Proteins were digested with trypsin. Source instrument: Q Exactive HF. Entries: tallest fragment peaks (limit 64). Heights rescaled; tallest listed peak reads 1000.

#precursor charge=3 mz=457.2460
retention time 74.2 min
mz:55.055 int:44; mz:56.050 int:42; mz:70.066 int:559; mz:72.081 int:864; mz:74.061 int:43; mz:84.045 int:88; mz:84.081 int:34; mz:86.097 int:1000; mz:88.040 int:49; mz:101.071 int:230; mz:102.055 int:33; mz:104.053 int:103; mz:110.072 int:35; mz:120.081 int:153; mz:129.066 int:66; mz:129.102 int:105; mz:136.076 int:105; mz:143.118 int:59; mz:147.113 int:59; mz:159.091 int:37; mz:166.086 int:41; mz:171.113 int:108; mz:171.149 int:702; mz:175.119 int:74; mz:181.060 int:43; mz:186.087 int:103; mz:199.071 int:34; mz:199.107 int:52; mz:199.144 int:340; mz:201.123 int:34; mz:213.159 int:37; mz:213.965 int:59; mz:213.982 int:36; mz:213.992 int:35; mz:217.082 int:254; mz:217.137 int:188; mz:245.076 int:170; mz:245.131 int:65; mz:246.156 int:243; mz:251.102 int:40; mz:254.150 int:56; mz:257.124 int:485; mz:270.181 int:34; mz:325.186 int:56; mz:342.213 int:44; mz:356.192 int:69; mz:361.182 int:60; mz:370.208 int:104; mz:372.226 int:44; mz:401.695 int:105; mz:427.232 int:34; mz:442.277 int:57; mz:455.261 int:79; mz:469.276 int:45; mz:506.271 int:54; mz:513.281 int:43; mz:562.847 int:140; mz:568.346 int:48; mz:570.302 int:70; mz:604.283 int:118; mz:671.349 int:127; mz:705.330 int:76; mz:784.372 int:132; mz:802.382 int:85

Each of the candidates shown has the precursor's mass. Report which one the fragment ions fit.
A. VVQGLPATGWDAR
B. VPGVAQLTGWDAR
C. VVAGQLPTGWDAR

C. Matched b and y ions per candidate: 6 for A, 6 for B and 11 for C.

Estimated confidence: almost certain, 99%
Ion assignments: immonium P 70.066 | immonium V 72.081 | immonium T 74.061 | immonium Q-17 84.045 | immonium L/I 86.097 | immonium D 88.040 | immonium Q 101.071 | int. AG 129.066 | int. VA-28 143.118 | immonium W 159.091 | int. VA 171.113 | a2 171.149 | y1 175.119 | int. GQ 186.087 | int. PT 199.107 | b2 199.144 | y2 246.156 | int. AGQ 257.124 | b3 270.181 | int. VAGQ 356.192 | y3 361.182 | int. AGQL 370.208 | y7(2+) 401.695 | b5 455.261 | b6 568.346 | y5 604.283 | y6 705.330 | y7-18 784.372 | y7 802.382